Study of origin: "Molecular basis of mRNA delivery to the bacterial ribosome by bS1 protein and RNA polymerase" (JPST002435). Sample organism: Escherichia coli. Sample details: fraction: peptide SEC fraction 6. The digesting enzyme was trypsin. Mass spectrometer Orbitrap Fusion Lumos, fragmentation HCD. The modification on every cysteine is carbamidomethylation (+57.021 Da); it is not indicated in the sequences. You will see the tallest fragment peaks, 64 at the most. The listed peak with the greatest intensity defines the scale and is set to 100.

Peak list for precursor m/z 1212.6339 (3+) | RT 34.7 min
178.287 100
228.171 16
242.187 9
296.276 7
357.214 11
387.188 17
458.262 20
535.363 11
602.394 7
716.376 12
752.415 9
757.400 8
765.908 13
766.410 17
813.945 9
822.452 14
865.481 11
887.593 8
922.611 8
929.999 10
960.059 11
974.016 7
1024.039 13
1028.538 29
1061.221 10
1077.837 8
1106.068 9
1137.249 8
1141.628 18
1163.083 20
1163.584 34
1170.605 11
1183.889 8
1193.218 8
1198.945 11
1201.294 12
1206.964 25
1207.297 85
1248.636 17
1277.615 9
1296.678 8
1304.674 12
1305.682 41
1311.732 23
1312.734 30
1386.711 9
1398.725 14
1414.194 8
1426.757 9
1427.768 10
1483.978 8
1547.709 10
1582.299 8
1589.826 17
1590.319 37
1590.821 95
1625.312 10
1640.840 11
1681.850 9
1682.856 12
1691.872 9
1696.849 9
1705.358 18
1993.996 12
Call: VKETPNATWPVHAVITNSTYDGLLYNTDFIKK (0.90)
Elemental formula: C167H255N41O50 | Monoisotopic mass: 3634.8671 Da | Mass error: +3.5 ppm | Explained intensity: 44% | Bond coverage: 14 of 31 | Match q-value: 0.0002 | Species: Escherichia coli | Observed mass: 3634.880 Da | Residues the ladder does not order: V1-K2, P5-A13, T16-N17, S18-T19, G22-L23, N26-D28, F29-K32
Peak assignments: parent-NH3(3+) iso1 1207.297 | b21(2+) iso1 1163.584 | y11 iso1 1312.734 | y8 1028.538 | parent-NH3(3+) 1206.964 | y11 1311.732 | b21(2+) 1163.083 | b4 458.262 | y9 1141.628 | b14(2+) iso1 766.410 | y13 1589.826 | b2 228.171 | b15(2+) 822.452 | b14(2+) 765.908 | b19(2+) 1024.039 | b24(2+) 1304.674 | b13(2+) 716.376 | y7 865.481 | y4 535.363 | b3 357.214 | y12 iso1 1427.768 | b17(2+) 929.999 | y12 1426.757 | b15-NH3(2+) 813.945 | y23-NH3(2+) 1296.678 | b14-NH3(2+) 757.400